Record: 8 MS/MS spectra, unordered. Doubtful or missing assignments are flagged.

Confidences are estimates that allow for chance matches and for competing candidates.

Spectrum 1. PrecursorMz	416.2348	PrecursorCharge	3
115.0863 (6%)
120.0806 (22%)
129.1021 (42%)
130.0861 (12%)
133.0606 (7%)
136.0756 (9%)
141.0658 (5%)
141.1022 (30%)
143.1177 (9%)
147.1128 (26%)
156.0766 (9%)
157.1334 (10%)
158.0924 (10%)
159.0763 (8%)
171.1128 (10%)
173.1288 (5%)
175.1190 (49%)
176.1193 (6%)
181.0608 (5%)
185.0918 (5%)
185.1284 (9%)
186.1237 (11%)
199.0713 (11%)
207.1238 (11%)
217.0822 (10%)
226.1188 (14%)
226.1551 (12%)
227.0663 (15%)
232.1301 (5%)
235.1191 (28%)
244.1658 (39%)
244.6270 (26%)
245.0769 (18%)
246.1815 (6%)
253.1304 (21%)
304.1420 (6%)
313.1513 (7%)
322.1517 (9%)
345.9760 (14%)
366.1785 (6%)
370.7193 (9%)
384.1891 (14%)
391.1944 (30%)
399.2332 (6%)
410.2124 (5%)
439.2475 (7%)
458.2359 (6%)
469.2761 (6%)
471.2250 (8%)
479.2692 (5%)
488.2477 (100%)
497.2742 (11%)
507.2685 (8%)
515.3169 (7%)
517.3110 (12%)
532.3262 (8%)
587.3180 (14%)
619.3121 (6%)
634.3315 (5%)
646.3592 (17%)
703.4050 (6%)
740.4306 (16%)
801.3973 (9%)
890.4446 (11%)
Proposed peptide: [Carbamidomethyl]-KSPHPQSALPK
Confidence in the match: weak, 55%
Could also be: K[Carbamidomethyl]SPHPQSALPK - very weak, 10%; KSPH[Carbamidomethyl]PQSALPK - very weak, 10%
The doubt is over which residue is modified.
Fragment matches (first sequence): 129.1021 y1-H2O, 130.0861 y1-NH3, 147.1128 y1, 186.1237 b1, 226.1551 y2-H2O, 244.1658 y2, 370.7193 y7++, 410.2124 b7++, 439.2475 y8++, 479.2692 a4, 507.2685 b4, 515.3169 y5, 740.4306 y7, 801.3973 b7-H2O, 890.4446 b8

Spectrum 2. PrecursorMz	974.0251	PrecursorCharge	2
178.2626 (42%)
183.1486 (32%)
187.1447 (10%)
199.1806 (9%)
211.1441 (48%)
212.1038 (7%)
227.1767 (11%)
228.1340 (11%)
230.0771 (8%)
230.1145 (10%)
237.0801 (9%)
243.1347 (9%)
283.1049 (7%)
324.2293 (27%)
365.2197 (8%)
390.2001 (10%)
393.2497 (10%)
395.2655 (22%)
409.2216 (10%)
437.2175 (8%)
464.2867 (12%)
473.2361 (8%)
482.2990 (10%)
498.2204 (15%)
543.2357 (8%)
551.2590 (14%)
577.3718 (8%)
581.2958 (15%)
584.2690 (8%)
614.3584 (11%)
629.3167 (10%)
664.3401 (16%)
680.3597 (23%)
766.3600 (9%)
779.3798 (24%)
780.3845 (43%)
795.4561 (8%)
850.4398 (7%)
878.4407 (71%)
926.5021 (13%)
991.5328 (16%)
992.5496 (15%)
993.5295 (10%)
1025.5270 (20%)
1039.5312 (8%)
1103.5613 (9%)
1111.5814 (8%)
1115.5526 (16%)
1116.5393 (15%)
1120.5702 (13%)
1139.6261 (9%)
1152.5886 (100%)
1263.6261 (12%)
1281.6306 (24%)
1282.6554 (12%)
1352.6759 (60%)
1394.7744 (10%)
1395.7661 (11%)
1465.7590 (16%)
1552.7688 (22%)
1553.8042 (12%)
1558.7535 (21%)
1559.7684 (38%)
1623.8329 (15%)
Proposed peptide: PLLASLAEPEFVVTDFAK
Confidence in the match: very strong, 99%
Monoisotopic mass: 1946.0401 Da | Bond coverage: 11 of 17
Fragment matches: 183.1486 a2, 199.1806 int LL-CO, 211.1441 b2, 227.1767 int LL, 324.2293 b3, 365.2197 y3, 395.2655 b4, 464.2867 b5-H2O, 482.2990 b5, 577.3718 b6-H2O, 581.2958 y5, 680.3597 y6, 795.4561 b8, 926.5021 y8, 1152.5886 y10, 1263.6261 y11-H2O, 1281.6306 y11, 1352.6759 y12, 1465.7590 y13, 1552.7688 y14, 1623.8329 y15

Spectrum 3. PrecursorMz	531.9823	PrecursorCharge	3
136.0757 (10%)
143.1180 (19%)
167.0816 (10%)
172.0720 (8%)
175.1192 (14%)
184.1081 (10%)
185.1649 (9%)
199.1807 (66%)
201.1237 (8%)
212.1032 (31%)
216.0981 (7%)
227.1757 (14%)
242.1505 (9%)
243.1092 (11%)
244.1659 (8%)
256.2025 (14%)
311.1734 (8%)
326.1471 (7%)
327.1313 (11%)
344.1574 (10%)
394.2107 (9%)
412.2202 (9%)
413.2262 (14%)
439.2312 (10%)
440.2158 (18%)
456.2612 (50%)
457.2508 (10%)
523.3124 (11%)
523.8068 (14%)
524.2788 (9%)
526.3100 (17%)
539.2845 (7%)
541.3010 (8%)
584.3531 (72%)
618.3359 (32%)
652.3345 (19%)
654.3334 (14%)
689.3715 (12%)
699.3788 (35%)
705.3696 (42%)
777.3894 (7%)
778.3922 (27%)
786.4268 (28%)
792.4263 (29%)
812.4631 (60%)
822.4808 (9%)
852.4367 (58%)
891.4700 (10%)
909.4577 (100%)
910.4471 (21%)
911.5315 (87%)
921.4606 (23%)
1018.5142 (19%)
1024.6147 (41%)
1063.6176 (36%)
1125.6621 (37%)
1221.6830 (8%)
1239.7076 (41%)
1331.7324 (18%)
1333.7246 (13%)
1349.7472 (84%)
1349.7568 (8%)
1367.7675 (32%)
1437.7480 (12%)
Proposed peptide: IIQNTIVLDKPSPR
Confidence in the match: very strong, 99%
Monoisotopic mass: 1592.9250 Da | Bond coverage: 10 of 13
Fragment matches: 175.1192 y1, 199.1807 a2, 227.1757 b2, 326.1471 int QNT-H2O, 344.1574 int QNT, 439.2312 y4-NH3, 456.2612 y4, 526.3100 parent-NH3+++, 584.3531 y5, 699.3788 y6, 812.4631 y7, 911.5315 y8, 1024.6147 y9, 1125.6621 y10, 1239.7076 y11, 1349.7568 y12-H2O, 1367.7675 y12

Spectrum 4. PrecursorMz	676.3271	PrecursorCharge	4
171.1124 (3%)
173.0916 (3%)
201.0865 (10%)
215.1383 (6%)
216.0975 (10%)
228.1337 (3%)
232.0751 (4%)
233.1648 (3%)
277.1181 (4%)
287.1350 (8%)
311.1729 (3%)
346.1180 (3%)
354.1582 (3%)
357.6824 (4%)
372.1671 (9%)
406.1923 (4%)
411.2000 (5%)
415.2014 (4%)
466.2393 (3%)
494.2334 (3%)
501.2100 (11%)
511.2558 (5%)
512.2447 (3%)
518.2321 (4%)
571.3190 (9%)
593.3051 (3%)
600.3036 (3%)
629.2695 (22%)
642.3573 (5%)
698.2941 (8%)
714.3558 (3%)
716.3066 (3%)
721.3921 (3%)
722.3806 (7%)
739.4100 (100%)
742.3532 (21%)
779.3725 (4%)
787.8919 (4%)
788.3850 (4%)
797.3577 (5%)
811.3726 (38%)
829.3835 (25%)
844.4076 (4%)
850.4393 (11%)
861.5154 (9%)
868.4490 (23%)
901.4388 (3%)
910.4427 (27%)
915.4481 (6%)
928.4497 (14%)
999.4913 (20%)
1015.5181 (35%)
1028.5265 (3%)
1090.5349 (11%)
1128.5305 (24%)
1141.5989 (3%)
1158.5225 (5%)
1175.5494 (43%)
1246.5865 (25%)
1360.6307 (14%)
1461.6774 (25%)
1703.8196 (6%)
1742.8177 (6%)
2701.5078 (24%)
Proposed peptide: AYHEQLSVAEITNAC[Carbamidomethyl]VEPANQMVK
Confidence in the match: moderate, 75%
Fragment matches: 171.1124 int VA, 173.0916 int AE-CO, 201.0865 int AE, 215.1383 int IT, 216.0975 int TN, 232.0751 int AC[Carbamidomethyl], 287.1350 int TNA, 346.1180 int NAC[Carbamidomethyl], 354.1582 b3-H2O, 372.1671 b3, 406.1923 b7-H2O++, 411.2000 int PANQ, 415.2014 b7++, 501.2100 b4, 629.2695 b5, 714.3558 a6, 742.3532 b6, 779.3725 y14-NH3++, 787.8919 y14++, 811.3726 b7-H2O, 829.3835 b7, 844.4076 b15++, 901.4388 parent+++, 910.4427 b8-H2O, 928.4497 b8, 999.4913 b9, 1015.5181 y9, 1028.5265 y19-H2O++, 1128.5305 b10, 1158.5225 y10-NH3, 1175.5494 y10, 1246.5865 y11, 1360.6307 y12, 1461.6774 y13, 1703.8196 y15

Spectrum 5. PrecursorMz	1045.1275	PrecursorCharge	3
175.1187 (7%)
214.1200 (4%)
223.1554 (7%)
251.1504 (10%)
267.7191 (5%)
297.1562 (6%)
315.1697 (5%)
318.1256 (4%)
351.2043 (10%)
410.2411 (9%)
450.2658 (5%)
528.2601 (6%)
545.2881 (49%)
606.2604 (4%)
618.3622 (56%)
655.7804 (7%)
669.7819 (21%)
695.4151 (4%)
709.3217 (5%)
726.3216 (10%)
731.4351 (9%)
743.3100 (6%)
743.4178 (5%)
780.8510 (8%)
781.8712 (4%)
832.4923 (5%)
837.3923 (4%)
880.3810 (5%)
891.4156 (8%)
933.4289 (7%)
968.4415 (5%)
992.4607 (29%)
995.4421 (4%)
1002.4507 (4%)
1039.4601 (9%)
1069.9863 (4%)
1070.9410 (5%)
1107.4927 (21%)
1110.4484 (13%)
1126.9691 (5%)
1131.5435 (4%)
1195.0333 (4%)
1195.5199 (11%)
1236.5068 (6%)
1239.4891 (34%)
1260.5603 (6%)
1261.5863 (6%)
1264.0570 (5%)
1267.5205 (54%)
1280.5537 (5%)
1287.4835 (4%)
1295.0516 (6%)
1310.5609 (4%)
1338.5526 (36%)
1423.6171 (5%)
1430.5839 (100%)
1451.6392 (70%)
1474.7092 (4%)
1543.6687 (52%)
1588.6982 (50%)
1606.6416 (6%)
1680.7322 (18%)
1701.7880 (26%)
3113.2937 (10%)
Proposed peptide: LGFC[Carbamidomethyl]QHHDDEVLHLYC[Carbamidomethyl]DTC[Carbamidomethyl]SVPIC[Carbamidomethyl]R via the M+2 peak
Confidence in the match: very strong, 99%
Monoisotopic mass: 3130.3518 Da | Bond coverage: 14 of 24
Fragment matches: 175.1187 y1, 223.1554 int LH-CO, 251.1504 int LH, 318.1256 y2-NH3, 528.2601 y4-NH3, 545.2881 y4, 669.7819 b11++, 726.3216 b12++, 880.3810 b7, 891.4156 y7, 992.4607 y8, 1002.4507 y16-H2O++, 1107.4927 y9, 1110.4484 b9, 1195.0333 y19++, 1239.4891 b10, 1267.5205 y10, 1310.5609 a11, 1338.5526 b11, 1430.5839 y11, 1451.6392 b12, 1543.6687 y12, 1588.6982 b13, 1680.7322 y13, 1701.7880 b14

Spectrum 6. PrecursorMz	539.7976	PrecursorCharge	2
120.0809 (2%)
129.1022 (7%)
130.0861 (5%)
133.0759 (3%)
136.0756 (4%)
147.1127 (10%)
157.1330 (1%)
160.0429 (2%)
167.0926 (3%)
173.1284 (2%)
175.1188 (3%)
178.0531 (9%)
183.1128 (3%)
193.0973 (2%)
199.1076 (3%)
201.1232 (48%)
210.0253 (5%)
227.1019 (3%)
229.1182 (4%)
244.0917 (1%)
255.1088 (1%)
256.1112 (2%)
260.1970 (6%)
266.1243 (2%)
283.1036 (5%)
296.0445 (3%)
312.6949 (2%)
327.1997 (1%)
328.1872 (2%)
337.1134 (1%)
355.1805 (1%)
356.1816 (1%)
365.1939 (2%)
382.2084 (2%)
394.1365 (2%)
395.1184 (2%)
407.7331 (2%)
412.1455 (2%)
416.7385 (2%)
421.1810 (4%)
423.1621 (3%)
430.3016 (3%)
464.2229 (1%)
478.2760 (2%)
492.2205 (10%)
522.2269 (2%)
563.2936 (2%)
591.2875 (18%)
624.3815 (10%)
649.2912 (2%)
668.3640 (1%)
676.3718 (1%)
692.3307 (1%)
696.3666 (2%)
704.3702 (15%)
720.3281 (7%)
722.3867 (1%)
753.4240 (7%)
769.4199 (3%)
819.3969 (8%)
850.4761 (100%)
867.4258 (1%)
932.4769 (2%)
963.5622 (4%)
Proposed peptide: DLPEH[Carbamidomethyl]AVLK
Confidence in the match: moderate, 75%
Fragment matches: 129.1022 y1-H2O, 130.0861 y1-NH3, 147.1127 y1, 199.1076 int PE-CO, 201.1232 a2, 227.1019 int PE, 229.1182 b2, 260.1970 y2, 266.1243 int H[Carbamidomethyl]A, 312.6949 y5++, 365.1939 int H[Carbamidomethyl]AV, 416.7385 y7-H2O++, 421.1810 int PEH[Carbamidomethyl], 430.3016 y4, 478.2760 int H[Carbamidomethyl]AVL, 492.2205 int PEH[Carbamidomethyl]A, 591.2875 int PEH[Carbamidomethyl]AV, 624.3815 y5, 649.2912 b5, 692.3307 a6, 704.3702 int PEH[Carbamidomethyl]AVL, 720.3281 b6, 753.4240 y6, 819.3969 b7, 850.4761 y7, 932.4769 b8, 963.5622 y8

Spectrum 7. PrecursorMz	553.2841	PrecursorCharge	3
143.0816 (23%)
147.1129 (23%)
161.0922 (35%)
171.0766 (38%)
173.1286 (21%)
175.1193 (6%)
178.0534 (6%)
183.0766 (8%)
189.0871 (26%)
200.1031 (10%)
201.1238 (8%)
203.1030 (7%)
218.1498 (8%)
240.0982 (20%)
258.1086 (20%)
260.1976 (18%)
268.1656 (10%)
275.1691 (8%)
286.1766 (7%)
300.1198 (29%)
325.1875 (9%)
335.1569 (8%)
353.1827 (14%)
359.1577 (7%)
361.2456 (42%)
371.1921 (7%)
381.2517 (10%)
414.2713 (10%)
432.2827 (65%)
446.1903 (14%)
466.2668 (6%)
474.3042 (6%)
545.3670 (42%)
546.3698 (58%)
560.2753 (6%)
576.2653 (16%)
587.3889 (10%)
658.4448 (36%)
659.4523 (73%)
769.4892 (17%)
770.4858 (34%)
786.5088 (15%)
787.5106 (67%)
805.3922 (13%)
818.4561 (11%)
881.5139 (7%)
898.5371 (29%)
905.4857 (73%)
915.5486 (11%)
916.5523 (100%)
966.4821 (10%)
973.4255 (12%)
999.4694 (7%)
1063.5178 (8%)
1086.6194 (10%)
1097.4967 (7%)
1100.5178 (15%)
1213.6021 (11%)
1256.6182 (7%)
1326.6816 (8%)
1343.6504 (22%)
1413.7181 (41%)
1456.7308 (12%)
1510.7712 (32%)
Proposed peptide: FPSLLTH[Carbamidomethyl]NENMVAK
Confidence in the match: weak, 40%
Fragment matches: 147.1129 y1, 201.1238 y2-NH3, 218.1498 y2, 805.3922 y7, 999.4694 y8, 1100.5178 y9, 1213.6021 y10, 1326.6816 y11, 1413.7181 y12, 1510.7712 y13

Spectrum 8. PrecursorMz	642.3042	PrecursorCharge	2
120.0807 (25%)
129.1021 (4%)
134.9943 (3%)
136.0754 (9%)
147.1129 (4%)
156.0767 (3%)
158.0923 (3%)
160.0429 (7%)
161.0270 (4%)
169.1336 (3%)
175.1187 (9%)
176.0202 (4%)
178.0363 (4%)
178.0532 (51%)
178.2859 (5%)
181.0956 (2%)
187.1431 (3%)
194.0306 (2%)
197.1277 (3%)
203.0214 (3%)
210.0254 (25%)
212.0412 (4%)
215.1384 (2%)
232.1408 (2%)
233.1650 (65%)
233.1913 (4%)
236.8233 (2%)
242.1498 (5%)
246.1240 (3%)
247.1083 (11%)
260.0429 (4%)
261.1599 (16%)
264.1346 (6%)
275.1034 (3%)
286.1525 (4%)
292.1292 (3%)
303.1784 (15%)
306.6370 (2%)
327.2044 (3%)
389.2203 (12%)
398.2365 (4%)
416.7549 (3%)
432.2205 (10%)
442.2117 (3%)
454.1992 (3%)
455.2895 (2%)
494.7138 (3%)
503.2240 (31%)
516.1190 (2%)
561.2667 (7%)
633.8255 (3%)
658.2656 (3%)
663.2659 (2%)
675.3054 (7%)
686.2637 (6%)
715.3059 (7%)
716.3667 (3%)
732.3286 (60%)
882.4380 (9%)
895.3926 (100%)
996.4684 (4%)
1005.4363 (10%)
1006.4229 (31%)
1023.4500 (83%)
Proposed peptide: FIQYGNEEQR
Confidence in the match: very strong, 99%
Monoisotopic mass: 1282.5942 Da | Bond coverage: 8 of 9
Fragment matches: 120.0807 Imm-F, 136.0754 Imm-Y, 158.0923 y1-NH3, 175.1187 y1, 233.1650 a2, 242.1498 int IQ, 261.1599 b2, 264.1346 int QY-CO, 286.1525 y2-NH3, 292.1292 int QY, 303.1784 y2, 389.2203 b3, 432.2205 y3, 503.2240 y8-H2O++, 561.2667 y4, 675.3054 y5, 715.3059 y6-NH3, 732.3286 y6, 895.3926 y7, 1005.4363 y8-H2O, 1006.4229 y8-NH3, 1023.4500 y8

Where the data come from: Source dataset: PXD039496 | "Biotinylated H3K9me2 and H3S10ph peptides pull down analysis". Origin (species): Mus musculus. Mouse spermatogonial stem cells were differentiated in vitro for 48 h by co-culture with testicular somatic cells, and lysates were used for pull-down with biotinylated histone H3 peptides. Unmodified H3, H3K9me2 and H3S10ph peptide baits (three replicates each) were compared to identify modification-specific binding proteins. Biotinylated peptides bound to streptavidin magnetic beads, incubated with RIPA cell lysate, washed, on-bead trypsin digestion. Cleavage enzyme: trypsin. These spectra were measured on Orbitrap Fusion Lumos. Fragment m/z values are singly charged equivalents where a charge could be assigned, and as recorded otherwise.